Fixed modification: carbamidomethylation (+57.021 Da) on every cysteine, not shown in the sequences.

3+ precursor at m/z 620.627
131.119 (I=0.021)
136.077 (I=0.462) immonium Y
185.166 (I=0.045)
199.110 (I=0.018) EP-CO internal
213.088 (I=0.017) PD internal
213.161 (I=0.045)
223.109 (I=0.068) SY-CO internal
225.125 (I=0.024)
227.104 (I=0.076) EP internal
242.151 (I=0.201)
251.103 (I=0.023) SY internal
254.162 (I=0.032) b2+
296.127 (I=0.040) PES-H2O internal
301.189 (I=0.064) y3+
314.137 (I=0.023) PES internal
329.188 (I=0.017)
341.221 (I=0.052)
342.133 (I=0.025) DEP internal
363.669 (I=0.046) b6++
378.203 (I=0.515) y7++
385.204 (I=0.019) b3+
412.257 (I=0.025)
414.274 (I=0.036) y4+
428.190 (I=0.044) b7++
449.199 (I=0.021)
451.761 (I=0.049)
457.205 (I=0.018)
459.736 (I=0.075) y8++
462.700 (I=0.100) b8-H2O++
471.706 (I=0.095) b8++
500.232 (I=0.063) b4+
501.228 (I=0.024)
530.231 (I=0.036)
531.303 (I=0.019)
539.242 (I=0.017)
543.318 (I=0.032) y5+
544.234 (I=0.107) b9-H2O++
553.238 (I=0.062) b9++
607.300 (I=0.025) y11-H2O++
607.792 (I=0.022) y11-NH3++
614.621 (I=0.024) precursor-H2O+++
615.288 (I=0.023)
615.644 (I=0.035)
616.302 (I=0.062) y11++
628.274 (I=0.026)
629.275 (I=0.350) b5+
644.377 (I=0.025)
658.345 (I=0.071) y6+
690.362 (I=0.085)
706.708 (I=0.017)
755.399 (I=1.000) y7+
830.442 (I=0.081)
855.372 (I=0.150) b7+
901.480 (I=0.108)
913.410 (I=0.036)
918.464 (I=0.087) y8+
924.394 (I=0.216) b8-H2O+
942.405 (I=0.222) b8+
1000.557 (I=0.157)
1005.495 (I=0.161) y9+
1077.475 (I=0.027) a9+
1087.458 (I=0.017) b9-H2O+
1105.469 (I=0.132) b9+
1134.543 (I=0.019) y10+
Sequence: RPMDEPESYPDEIGPK
Estimated confidence: 0.99
Also possible: none in contention
Modified residues: none
Elemental formula: C80H122N20O29S
Backbone bonds with an ion: 12 of 15

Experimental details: Source species: Homo sapiens. MS/MS fragmentation: HCD.